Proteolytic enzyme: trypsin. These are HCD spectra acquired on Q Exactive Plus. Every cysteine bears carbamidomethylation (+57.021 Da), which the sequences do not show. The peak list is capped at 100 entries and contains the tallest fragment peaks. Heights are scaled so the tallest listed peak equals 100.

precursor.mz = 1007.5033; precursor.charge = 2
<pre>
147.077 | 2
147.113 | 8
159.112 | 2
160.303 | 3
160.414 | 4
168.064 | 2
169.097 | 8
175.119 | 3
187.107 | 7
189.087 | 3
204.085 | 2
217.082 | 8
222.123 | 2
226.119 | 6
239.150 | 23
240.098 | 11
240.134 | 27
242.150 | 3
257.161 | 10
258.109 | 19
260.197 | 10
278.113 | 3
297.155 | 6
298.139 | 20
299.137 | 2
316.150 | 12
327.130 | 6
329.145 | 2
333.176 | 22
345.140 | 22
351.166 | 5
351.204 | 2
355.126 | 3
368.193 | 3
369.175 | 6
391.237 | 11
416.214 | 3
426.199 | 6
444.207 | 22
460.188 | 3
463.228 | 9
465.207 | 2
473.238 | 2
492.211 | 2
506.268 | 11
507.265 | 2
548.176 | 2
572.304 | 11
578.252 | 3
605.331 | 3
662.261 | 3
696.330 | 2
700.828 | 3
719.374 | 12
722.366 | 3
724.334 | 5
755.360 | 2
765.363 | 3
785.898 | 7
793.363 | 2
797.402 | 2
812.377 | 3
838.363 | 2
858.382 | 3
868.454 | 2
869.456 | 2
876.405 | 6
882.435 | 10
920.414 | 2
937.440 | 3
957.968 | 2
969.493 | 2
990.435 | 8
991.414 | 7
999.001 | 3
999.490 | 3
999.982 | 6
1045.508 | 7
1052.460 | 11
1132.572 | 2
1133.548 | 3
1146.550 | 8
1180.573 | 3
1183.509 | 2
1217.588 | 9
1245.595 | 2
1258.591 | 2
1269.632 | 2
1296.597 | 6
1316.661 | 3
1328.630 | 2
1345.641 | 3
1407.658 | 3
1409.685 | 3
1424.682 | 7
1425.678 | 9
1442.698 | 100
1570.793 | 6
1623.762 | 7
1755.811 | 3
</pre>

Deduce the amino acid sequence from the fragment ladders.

Precursor: m/z 1007.5033; charge: 2+; neutral mass: 2012.992 Da.

The y ions, taken from the C-terminus, build up from water plus a proton (19.018):
y1 147.113: +128.095 = K
y2 260.197: +113.084 = L/I
y3 391.237: +131.040 = M
y4 506.268: +115.031 = D
y5 605.331: +99.063 = V
y6 719.374: +114.043 = N
y7 882.435: +163.061 = Y
y8 1045.508: +163.073 = Y
y9 1146.550: +101.042 = T
y10 1217.588: +71.038 = A
y11 1345.641: +128.053 = Q
y12 1442.698: +97.057 = P
y13 1570.793: +128.095 = K
Gap between the last y ion and the whole peptide (MH+): 443.21 = a stretch that the mass alone does not identify

The b ladder begins at 1.007 (a proton) and is read from the N-terminus:
b2 187.107: +186.100 = a gap that could be S + V
b3 316.150: +129.043 = E
b4 444.207: +128.057 = Q
b5 572.304: +128.097 = K
b? 868.454: +296.150 = a stretch that the mass alone does not identify
b? 969.493: +101.039 = T
b? 1132.572: +163.079 = Y
b? 1623.762: +491.190 = a stretch that the mass alone does not identify
Difference between MH+ less water and the last b ion: 372.23 = a stretch that the mass alone does not identify

So far the sequence reads [gap 186.100]EQKPQATYYNVDMLK, with masses in place of the unread parts. L = Leu or Ile.

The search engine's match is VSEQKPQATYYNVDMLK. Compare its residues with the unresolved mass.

VS accounts for the 186.100 gap (calc. 186.100).
Calculated mass 2012.988 Da; observed 2012.992 Da.

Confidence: 0.99
Matched peaks: y12+ = 1442.698; b4+ = 444.207; int SEQ = 345.140; b3-H2O+ = 298.139; int EQ = 258.109; y6+ = 719.374; b3+ = 316.150; y4+ = 506.268; b5+ = 572.304; int EQ-H2O = 240.098; y3+ = 391.237; y7+ = 882.435; y2+ = 260.197; int QK = 257.161; y12-NH3+ = 1425.678; y10+ = 1217.588; int SE = 217.082; b2-H2O+ = 169.097; y1+ = 147.113; y9+ = 1146.550; y13++ = 785.898; y8+ = 1045.508; b2+ = 187.107; b14+ = 1623.762; y12-H2O+ = 1424.682; b4-H2O+ = 426.199; int PQ = 226.119; int PQA = 297.155; y13+ = 1570.793; int SEQ-H2O = 327.130; int PQATYY = 724.334; a4+ = 416.214; y5+ = 605.331; y11+ = 1345.641; int NVDM = 460.188; b14++ = 812.377; int SE-CO = 189.087; int YN = 278.113; int SEQK = 473.238; a2+ = 159.112; int NVD = 329.145; b10+ = 1132.572; b12-H2O++ = 696.330; b8+ 13C = 869.456; b8+ = 868.454; y16++ = 957.968; b9+ = 969.493; int YNVD = 492.211; y11-NH3+ = 1328.630